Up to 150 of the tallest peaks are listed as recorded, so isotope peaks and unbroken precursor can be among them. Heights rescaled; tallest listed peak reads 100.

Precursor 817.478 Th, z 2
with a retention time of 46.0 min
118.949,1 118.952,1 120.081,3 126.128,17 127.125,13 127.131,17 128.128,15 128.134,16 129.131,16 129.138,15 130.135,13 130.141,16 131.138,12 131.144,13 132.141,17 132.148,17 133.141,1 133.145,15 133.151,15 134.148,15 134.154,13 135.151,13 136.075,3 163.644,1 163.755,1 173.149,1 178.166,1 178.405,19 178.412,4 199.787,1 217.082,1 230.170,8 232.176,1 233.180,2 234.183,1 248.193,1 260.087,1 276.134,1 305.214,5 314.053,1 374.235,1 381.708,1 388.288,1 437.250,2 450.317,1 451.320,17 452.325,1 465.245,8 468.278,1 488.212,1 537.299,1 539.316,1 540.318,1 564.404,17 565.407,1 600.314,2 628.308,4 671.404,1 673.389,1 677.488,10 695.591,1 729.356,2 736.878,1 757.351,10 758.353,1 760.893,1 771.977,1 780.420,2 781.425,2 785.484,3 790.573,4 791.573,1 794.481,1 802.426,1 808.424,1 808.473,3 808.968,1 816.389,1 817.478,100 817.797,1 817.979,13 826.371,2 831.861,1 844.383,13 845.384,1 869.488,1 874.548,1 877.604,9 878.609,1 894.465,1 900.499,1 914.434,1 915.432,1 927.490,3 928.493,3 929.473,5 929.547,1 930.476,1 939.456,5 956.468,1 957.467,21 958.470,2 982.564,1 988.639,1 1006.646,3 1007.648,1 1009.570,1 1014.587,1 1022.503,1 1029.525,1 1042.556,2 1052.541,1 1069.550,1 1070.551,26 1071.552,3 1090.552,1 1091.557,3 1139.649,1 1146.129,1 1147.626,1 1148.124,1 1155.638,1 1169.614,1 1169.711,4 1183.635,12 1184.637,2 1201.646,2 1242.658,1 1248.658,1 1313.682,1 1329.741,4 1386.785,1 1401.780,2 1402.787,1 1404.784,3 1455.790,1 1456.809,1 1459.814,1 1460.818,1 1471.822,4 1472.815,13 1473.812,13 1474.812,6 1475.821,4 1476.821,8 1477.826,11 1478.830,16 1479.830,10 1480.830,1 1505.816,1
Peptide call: (+304.21)-C(+57.02)YESLILK(+304.21) (prob. 99%)
Molecular formula: C62[13C]14H126N12[15N]4O20S
Matched intensity: 75%
Backbone bonds with an ion: 7 of 7
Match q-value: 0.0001
Order not fixed by the main ion series: none
Ion assignments: 451.320 = y1 +K(+304.21) | 564.404 = y2 +L | 677.488 = y3 +I | 790.573 = y4 +L | 877.604 = y5 +S | 1006.646 = y6 +E | 1169.711 = y7 +Y | 465.245 = b1 +(+304.21)-C(+57.02) | 628.308 = b2 +Y | 757.351 = b3 +E | 844.383 = b4 +S | 957.467 = b5 +L | 1070.551 = b6 +I | 1183.635 = b7 +L | 988.639 = y6-H2O | 826.371 = b4-H2O | 939.456 = b5-H2O | 1052.541 = b6-H2O | 437.250 = a1 | 600.314 = a2 | 729.356 = a3 | 816.389 = a4 | 929.473 = a5 | 1042.556 = a6 | 1155.638 = a7 | 808.473 = precursor-H2O++ | 817.478 = precursor++ | 217.082 = int. ES | 136.075 = imm Y | 305.214 = intact tag | 126.128 = reporter ion | 127.125 = reporter ion | 127.131 = reporter ion | 128.128 = reporter ion | 128.134 = reporter ion | 129.131 = reporter ion | 129.138 = reporter ion | 130.135 = reporter ion | 130.141 = reporter ion | 131.138 = reporter ion | 131.144 = reporter ion | 132.141 = reporter ion | 132.148 = reporter ion | 133.141 = reporter ion | 133.145 = reporter ion | 133.151 = reporter ion | 134.148 = reporter ion | 134.154 = reporter ion | 135.151 = reporter ion | 452.325 = y1 13C | 565.407 = y2 13C | 758.353 = b3 13C | 791.573 = y4 13C | 808.968 = precursor-H2O++ 13C | 817.979 = precursor++ 13C | 845.384 = b4 13C | 878.609 = y5 13C | 930.476 = a5 13C | 958.470 = b5 13C | 1007.648 = y6 13C | 1071.552 = b6 13C | 1184.637 = b7 13C

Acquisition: Sample species: Homo sapiens. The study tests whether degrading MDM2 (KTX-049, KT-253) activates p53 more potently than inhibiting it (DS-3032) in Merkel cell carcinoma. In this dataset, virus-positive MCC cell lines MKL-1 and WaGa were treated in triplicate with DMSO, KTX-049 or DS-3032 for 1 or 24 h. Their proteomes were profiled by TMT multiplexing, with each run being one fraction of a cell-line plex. The protease used was trypsin. Spectra from Orbitrap Fusion Lumos, fragmentation method HCD.